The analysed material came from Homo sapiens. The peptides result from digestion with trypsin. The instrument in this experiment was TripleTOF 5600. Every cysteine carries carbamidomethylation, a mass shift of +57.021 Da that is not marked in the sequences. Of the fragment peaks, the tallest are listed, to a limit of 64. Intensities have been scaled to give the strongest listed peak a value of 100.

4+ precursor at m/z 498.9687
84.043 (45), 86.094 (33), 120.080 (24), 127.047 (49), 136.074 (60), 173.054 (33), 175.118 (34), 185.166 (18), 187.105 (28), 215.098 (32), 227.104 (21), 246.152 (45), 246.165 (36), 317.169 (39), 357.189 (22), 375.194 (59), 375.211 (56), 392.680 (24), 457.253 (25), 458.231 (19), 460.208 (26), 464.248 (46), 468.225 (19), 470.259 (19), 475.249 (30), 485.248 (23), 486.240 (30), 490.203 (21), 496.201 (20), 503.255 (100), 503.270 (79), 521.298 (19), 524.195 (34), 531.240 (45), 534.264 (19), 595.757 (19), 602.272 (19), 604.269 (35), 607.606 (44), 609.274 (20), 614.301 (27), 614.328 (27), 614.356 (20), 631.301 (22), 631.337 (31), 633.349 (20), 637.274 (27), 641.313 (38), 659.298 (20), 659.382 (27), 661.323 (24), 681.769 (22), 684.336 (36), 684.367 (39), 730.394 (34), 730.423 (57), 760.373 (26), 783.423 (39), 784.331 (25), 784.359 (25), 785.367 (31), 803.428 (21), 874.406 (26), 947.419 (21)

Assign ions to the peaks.
y1 = 175.118, y2 = 246.152, y3 = 375.194, y4 = 503.255, y6 = 760.373, y7 = 874.406, y14^3 = 607.606, b2 = 173.054, b11^2 = 681.769, y3-H2O = 357.189, y4-H2O = 485.248, y4-NH3 = 486.240, y5-NH3 = 614.301, int PECHL = 637.274, imm(E-H2O) = 84.043, imm(L/I) = 86.094, imm(F) = 120.080, imm(Y) = 136.074

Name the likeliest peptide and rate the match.
GDPECHLFYNEQQEAR
ID confidence: firm, 99%

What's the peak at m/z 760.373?
For m/z 760.373, the assignment is y6: the last 6 residues (EQQEAR), charge 1+.

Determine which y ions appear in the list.
y1, y2, y3, y4, y6, y7 and y14.

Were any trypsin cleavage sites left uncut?
Missed sites: 0.

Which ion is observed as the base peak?
m/z 503.255: y4, the last 4 residues (QEAR), charge 1+.